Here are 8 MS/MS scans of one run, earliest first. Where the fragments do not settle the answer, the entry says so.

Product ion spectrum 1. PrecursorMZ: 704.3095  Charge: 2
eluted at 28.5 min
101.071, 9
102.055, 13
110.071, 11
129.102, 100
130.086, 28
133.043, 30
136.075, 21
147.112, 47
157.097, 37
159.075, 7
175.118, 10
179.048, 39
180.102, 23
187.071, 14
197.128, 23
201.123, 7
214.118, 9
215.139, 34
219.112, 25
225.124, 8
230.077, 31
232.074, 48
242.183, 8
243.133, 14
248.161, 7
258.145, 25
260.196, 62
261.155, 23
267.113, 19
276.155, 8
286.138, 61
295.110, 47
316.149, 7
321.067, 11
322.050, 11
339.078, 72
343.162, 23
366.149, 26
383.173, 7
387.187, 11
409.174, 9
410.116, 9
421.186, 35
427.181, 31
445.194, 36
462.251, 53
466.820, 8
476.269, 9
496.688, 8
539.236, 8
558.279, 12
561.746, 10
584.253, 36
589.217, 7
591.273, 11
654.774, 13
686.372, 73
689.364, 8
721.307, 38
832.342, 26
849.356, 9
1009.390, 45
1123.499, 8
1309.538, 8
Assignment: VGELC[Carbamidomethyl]QHYC[Carbamidomethyl]NK
Conf.: near certain
Assigned peaks: 147.112 = y1 +K; 261.155 = y2 +N; 421.186 = y3 +C[Carbamidomethyl]; 584.253 = y4 +Y; 721.307 = y5 +H; 849.356 = y6 +Q; 1009.390 = y7 +C[Carbamidomethyl]; 561.746 = y8++ +L; 654.774 = y10++ +GE; 157.097 = b2 +VG; 286.138 = b3 +E; 130.086 = y1-NH3; 832.342 = y6-NH3; 496.688 = y7-NH3++; 129.102 = a2; 258.145 = a3; 539.236 = internal LC[Carbamidomethyl]QH; 589.217 = internal C[Carbamidomethyl]QHY; 101.071 = imm. Q; 102.055 = imm. E; 110.071 = imm. H; 133.043 = imm. C(cam); 136.075 = imm. Y

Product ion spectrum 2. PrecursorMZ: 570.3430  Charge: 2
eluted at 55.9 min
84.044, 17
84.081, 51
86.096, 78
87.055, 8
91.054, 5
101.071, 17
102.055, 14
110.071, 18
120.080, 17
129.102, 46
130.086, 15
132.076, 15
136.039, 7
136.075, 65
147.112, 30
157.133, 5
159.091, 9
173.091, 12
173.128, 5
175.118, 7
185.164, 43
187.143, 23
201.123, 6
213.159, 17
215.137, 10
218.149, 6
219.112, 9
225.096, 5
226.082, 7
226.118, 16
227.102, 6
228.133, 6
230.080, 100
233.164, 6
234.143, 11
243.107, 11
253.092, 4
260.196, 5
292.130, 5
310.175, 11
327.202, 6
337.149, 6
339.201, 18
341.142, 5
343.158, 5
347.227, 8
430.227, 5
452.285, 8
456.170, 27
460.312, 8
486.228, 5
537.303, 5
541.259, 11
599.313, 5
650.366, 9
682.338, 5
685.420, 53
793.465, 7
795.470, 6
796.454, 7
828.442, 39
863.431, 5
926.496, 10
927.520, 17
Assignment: VLNQPQILSK
Conf.: near certain
Assigned peaks: 147.112 = y1 +K; 234.143 = y2 +S; 347.227 = y3 +L; 460.312 = y4 +I; 685.420 = y6 +PQ; 927.520 = y8 +NQ; 213.159 = b2 +VL; 327.202 = b3 +N; 129.102 = y1-H2O; 130.086 = y1-NH3; 795.470 = y7-H2O; 796.454 = y7-NH3; 310.175 = b3-NH3; 185.164 = a2; 339.201 = internal PQI; 452.285 = internal PQIL; 84.044 = imm. Q-NH3; 84.081 = imm. K-NH3; 86.096 = imm. L/I; 87.055 = imm. N; 101.071 = imm. Q

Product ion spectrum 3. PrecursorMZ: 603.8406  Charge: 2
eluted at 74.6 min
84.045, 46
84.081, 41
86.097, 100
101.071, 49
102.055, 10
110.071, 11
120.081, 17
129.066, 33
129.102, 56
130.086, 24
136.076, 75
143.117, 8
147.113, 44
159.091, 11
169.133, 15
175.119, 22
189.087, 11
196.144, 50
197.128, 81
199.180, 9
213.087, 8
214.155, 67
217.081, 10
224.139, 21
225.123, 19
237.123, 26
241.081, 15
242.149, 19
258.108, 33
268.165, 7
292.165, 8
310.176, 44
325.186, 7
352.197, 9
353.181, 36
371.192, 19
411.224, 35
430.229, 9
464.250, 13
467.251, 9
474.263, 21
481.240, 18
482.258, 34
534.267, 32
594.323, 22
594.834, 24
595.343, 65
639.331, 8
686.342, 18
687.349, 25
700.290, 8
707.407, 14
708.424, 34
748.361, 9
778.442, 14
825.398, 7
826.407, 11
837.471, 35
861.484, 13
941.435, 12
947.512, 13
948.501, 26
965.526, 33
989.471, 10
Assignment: QIQEIIATYK
Conf.: near certain
Assigned peaks: 147.113 = y1 +K; 310.176 = y2 +Y; 411.224 = y3 +T; 482.258 = y4 +A; 595.343 = y5 +I; 708.424 = y6 +I; 837.471 = y7 +E; 965.526 = y8 +Q; 242.149 = b2 +QI; 129.102 = y1-H2O; 130.086 = y1-NH3; 292.165 = y2-H2O; 464.250 = y4-H2O; 947.512 = y8-H2O; 948.501 = y8-NH3; 474.263 = y8-H2O++; 224.139 = b2-H2O; 225.123 = b2-NH3; 352.197 = b3-H2O; 353.181 = b3-NH3; 481.240 = b4-H2O; 594.323 = b5-H2O; 707.407 = b6-H2O; 778.442 = b7-H2O; 101.071 = a1; 214.155 = a2; 594.834 = precursor-H2O++; 258.108 = internal QE; 371.192 = internal IQE; 84.045 = imm. E-H2O; 84.081 = imm. K-NH3; 86.097 = imm. L/I; 102.055 = imm. E; 136.076 = imm. Y

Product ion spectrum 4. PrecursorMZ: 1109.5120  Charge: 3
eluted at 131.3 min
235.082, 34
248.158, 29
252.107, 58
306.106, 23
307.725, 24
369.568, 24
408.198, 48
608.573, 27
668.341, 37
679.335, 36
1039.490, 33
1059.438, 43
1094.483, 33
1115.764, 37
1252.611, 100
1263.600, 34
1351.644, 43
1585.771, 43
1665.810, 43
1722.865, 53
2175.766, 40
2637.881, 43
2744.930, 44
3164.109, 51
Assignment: NHGVVTC[Carbamidomethyl]GSTVEEAYHYAVNVMSAC[Carbamidomethyl]LTQTK
Conf.: toss-up
Assigned peaks: 248.158 = y2 +TK; 1039.490 = y9; 1252.611 = y11 +NV; 1351.644 = y12 +V; 1585.771 = y14 +YA; 252.107 = b2 +NH; 408.198 = b4 +GV; 235.082 = b2-NH3; 1094.483 = b11-H2O

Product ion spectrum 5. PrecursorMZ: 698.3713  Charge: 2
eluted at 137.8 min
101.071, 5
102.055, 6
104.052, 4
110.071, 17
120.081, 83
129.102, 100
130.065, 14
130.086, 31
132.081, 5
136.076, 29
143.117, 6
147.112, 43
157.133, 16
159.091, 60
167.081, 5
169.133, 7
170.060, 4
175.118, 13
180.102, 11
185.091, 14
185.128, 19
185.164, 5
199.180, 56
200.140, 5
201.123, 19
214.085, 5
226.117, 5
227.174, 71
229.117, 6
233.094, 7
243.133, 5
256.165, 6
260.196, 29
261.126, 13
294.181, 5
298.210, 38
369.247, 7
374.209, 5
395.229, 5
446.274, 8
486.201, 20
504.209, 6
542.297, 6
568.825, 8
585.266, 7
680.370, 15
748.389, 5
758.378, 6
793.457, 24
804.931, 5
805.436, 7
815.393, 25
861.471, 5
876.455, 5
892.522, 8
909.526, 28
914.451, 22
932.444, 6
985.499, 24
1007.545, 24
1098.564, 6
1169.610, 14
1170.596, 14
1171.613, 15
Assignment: EMKDVLSFWLK
Conf.: near certain
Assigned peaks: 147.112 = y1 +K; 260.196 = y2 +L; 446.274 = y3 +W; 680.370 = y5 +SF; 793.457 = y6 +L; 892.522 = y7 +V; 1007.545 = y8 +D; 504.209 = b4; 129.102 = y1-H2O; 130.086 = y1-NH3; 486.201 = b4-H2O; 585.266 = b5-H2O; 932.444 = b8-H2O; 102.055 = a1; 233.094 = a2; 104.052 = imm. M; 120.081 = imm. F; 159.091 = imm. W
Likely co-fragmented peptide: LLAIAVGTDFTFK [z=2] - 227.174 = b2; 294.181 = y2; 298.210 = b3; 395.229 = y3; 542.297 = y4; 815.393 = y7; 914.451 = y8; 985.499 = y9; 1169.610 = y11

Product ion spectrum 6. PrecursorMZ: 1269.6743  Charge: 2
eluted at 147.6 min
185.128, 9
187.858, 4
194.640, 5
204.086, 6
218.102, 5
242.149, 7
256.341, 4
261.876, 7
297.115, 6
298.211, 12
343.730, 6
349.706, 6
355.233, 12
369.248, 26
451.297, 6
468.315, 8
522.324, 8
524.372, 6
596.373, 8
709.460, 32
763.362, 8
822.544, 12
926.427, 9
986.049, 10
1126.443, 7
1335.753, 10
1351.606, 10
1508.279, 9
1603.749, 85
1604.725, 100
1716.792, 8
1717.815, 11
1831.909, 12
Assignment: ALLAVQILLPGVSSSYYGDEIAMK
Conf.: very likely
Assigned peaks: 763.362 = y7; 926.427 = y8 +Y; 1603.749 = y15; 1716.792 = y16 +L; 185.128 = b2 +AL; 298.211 = b3 +L; 369.248 = b4 +A; 468.315 = b5 +V; 596.373 = b6 +Q; 709.460 = b7 +I; 822.544 = b8 +L; 242.149 = internal QI; 355.233 = internal QIL

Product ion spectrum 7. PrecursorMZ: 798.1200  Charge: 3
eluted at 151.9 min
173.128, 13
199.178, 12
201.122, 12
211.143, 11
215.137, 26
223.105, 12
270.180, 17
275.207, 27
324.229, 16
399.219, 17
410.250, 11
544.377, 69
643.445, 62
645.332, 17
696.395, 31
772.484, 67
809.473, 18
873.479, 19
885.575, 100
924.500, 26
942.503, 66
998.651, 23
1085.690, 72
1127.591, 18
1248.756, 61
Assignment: EIKETLIDMAYSLIEVGLVKK
Conf.: very likely
Assigned peaks: 275.207 = y2 +KK; 544.377 = y5 +GLV; 643.445 = y6 +V; 772.484 = y7 +E; 885.575 = y8 +I; 998.651 = y9 +L; 1085.690 = y10 +S; 1248.756 = y11 +Y; 942.503 = b8; 696.395 = b6-H2O; 809.473 = b7-H2O; 924.500 = b8-H2O; 645.332 = b11-H2O++; 215.137 = a2; 173.128 = internal SL-CO; 201.122 = internal SL; 270.180 = internal VGL; 399.219 = internal IEVG

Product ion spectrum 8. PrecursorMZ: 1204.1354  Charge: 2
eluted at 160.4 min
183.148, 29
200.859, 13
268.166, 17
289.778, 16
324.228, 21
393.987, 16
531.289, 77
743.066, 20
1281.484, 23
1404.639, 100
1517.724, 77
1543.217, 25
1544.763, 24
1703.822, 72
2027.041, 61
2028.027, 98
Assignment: GLPLPILWIAEYFTFDGEGIR
Conf.: very likely
Assigned peaks: 531.289 = y5; 1404.639 = y12; 1517.724 = y13 +I; 1703.822 = y14 +W; 2027.041 = y17 +PIL; 268.166 = b3 +GLP; 324.228 = internal LPL

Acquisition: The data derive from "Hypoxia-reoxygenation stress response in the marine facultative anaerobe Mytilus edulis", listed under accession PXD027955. Species of origin: Mytilus edulis. Recorded for this sample: material: digestive gland mitochondria; extract: phosphoprotein enrichment; treatment: hypoxia-reoxygenation (10 min anoxia, 15 min reoxygenation). For digestion, trypsin was used. For these measurements the instrument was Q Exactive.